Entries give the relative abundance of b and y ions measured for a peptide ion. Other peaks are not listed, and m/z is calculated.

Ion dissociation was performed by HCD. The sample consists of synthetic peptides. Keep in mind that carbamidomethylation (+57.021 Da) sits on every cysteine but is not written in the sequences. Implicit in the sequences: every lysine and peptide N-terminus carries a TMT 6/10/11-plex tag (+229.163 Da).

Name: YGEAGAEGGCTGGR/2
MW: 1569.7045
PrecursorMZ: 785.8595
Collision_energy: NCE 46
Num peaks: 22
175.1190 49 y1
232.1404 10 y2
289.1619 25 y3
390.2096 22 y4
393.2336 47 b1
450.2550 39 b2
579.2976 97 b3
607.2617 16 y6
650.3347 39 b4
664.2831 84 y7
707.3562 100 b5
778.3933 65 b6
793.3257 13 y8
864.3629 12 y9
907.4359 31 b7
921.3843 22 y10
964.4573 21 b8
992.4214 43 y11
1021.4788 22 b9
1121.4640 6 y12
1178.4855 30 y13
1181.5094 4 b10

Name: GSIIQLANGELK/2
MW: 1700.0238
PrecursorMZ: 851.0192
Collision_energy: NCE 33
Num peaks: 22
287.1917 14 b1
374.2237 52 b2
376.2757 82 y1
487.3078 100 b3
489.3598 62 y2
600.3918 85 b4
618.4024 13 y3
675.4238 44 y4
728.4504 88 b5
789.4668 48 y5
841.5345 67 b6
860.5039 79 y6
912.5716 36 b7
973.5880 51 y7
1026.6145 22 b8
1083.6360 12 b9
1101.6465 48 y8
1212.6786 28 b10
1214.7306 43 y9
1325.7626 19 b11
1327.8147 5 y10
1414.8467 5 y11

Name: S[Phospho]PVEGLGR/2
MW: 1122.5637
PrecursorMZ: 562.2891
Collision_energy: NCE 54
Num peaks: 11
175.1190 100 y1
232.1404 24 y2
266.1479 11 y5²⁺
345.2245 10 y3
397.1686 21 b1
402.2459 83 y4
494.2213 8 b2
531.2885 17 y5
593.2897 4 b3
630.3569 11 y6
727.4097 21 y7

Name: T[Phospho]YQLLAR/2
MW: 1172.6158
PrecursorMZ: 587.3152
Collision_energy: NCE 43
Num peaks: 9
175.1190 100 y1
246.1561 14 y2
359.2401 10 y3
411.1842 5 b1
472.3242 17 y4
600.3828 20 y5
702.3062 11 b3
763.4461 21 y6
815.3902 6 b4

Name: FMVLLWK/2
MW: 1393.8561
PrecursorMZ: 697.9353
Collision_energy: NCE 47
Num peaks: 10
376.2757 41 y1
377.2386 88 b1
508.2791 100 b2
562.3550 40 y2
607.3475 78 b3
675.4391 16 y3
720.4316 40 b4
788.5232 8 y4
833.5156 8 b5
887.5916 3 y5

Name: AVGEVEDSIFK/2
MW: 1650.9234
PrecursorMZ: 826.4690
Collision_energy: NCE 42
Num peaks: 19
301.2073 100 b1
376.2757 44 y1
400.2757 34 b2
457.2972 17 b3
523.3442 33 y2
586.3398 41 b4
636.4282 5 y3
685.4082 10 b5
723.4603 17 y4
814.4508 7 b6
838.4872 5 y5
929.4777 22 b7
967.5298 4 y6
1016.5098 11 b8
1066.5981 3 y7
1129.5939 3 b9
1252.6622 3 y9
1276.6622 1 b10
1351.7307 2 y10

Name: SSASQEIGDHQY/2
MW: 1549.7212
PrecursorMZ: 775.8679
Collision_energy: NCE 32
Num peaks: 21
182.0812 2 y1
310.1397 4 y2
317.2022 4 b1
404.2343 4 b2
447.1987 16 y3
475.2714 8 b3
562.2256 2 y4
562.3034 8 b4
619.2471 10 y5
621.3016 44 b10²⁺
685.3309 54 b11²⁺
690.3620 16 b5
732.3311 8 y6
819.4046 61 b6
861.3737 2 y7
932.4886 32 b7
989.5101 15 b8
1076.4644 2 y9
1104.5371 100 b9
1234.5334 2 y11
1241.5959 12 b10

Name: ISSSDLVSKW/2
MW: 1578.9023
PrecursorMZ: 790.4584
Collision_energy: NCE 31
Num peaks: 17
343.2543 55 b1
430.2863 24 b2
517.3184 13 b3
562.3550 21 y2
604.3503 9 b4
649.3871 61 y3
688.4135 90 b9²⁺
719.3773 100 b5
748.4555 24 y4
832.4614 45 b6
861.5396 73 y5
931.5298 54 b7
976.5665 13 y6
1018.5618 16 b8
1063.5985 14 y7
1150.6306 22 y8
1237.6626 83 y9